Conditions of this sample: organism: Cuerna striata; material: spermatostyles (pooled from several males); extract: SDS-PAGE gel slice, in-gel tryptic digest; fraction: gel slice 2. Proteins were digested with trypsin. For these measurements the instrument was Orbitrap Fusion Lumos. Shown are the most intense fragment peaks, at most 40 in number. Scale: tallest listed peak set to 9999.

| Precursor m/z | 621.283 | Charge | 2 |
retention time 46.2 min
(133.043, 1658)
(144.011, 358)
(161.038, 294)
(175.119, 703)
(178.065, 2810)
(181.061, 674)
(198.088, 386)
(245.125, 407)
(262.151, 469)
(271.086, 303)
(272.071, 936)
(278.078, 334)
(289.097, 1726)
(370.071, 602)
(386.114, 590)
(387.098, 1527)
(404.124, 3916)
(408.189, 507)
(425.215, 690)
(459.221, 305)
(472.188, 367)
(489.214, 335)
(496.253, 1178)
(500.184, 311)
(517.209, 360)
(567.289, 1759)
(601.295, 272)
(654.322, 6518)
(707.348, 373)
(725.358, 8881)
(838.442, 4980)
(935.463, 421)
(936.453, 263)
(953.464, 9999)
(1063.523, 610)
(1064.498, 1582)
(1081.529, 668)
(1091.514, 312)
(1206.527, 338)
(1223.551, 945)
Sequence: C[+57.0215]QDLASAAYSR (secure)
Modified residues: carbamidomethylation on C1; Bonds covered: 10 of 10; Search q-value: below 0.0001; From protein: Transferrin-like domain-containing protein (g.39931, A0A1B6EM23)
Ions assigned: [(953.464, "y9"), (725.358, "y7"), (654.322, "y6"), (838.442, "y8"), (404.124, "b3"), (567.289, "y5"), (289.097, "b2"), (133.043, "a1"), (1064.498, "y10-NH3"), (387.098, "b3-NH3"), (496.253, "y4"), (272.071, "b2-NH3"), (175.119, "y1"), (425.215, "y3"), (1081.529, "y10"), (1063.523, "y10-H2O"), (386.114, "b3-H2O"), (408.189, "y3-NH3"), (262.151, "y2"), (935.463, "y9-H2O"), (245.125, "y2-NH3"), (707.348, "y7-H2O"), (517.209, "b4"), (489.214, "a4"), (500.184, "b4-NH3"), (271.086, "b2-H2O")]